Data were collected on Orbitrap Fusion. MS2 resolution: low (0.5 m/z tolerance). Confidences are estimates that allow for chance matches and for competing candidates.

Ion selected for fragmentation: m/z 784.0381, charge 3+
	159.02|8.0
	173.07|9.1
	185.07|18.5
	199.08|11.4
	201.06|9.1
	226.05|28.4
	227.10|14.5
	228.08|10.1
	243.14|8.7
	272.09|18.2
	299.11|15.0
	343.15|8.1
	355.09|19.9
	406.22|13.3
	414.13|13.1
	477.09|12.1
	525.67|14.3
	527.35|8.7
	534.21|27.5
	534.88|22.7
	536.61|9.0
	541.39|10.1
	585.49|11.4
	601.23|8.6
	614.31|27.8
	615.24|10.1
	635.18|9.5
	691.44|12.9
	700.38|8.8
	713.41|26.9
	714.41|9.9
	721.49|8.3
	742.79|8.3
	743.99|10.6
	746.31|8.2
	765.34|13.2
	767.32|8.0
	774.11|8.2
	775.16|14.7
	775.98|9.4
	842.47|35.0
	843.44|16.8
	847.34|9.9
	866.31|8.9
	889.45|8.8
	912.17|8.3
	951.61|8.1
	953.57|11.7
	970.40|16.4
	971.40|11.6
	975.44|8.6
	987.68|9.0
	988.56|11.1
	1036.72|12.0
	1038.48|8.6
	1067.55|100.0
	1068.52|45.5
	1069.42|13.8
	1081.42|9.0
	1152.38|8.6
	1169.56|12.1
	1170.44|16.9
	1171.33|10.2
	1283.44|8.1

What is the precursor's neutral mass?
2349.092 Da, from (m/z − 1.00728) × 3.

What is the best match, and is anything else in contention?
EEK(+8.01)EEEDDSALPQEVSIAASR(+10.01), probability 99%

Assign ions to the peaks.
  1067.55 y10
  1068.52 y10 M+1
  842.47 y8
  614.31 y6
  534.21 y10²⁺
  713.41 y7
  185.07 y1
  272.09 y2
  1170.44 b10
  843.44 y8 M+1
  970.40 y9
  414.13 y4
  971.40 y9 M+1
  1171.33 b10 M+1
  615.24 y6 M+1
  714.41 y7 M+1
  1081.42 b9-H2O
  527.35 y5
  1152.38 b10-H2O
  1283.44 b11
  343.15 y3

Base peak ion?
That's y10 at m/z 1067.55, in other words the last 10 residues (PQEVSIAASR), charge 1+.

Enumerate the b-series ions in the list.
b10 and b11.

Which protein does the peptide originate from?
E3 ubiquitin-protein ligase ZFP91 (ZFP91, Q96JP5), residues 127 to 147.

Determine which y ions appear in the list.
y1, y2, y3, y4, y5, y6, y7, y8, y9 and y10.